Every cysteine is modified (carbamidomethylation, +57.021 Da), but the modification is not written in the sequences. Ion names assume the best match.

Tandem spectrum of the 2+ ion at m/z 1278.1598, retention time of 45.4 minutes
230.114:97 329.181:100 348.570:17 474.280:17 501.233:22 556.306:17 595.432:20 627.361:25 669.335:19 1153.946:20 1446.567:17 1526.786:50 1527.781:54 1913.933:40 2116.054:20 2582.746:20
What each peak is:
* 556.306 = y4
* 627.361 = y5
* 1526.786 = y13
* 1913.933 = y17
* 230.114 = b2
* 329.181 = b3
* 1527.781 = y13 13C
Putative peptide: TQVISLGTNDPLDVEQAFAFYVK (90%)
Modifications: none
Elemental formula: C117H179N27O37
Precursor error: +3.7 ppm
Share of listed intensity explained: 69%
Neutral mass: 2554.305 Da

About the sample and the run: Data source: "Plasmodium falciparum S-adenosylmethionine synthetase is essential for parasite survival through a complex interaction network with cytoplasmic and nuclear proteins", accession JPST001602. Sample conditions: organism: Plasmodium falciparum; strain: NF54; extract: streptavidin pull-down of biotinylated proteins; method: nanoLC-MS/MS Orbitrap Exploris 480 DDA positive mode. enzyme=trypsin. The fragments were produced by HCD.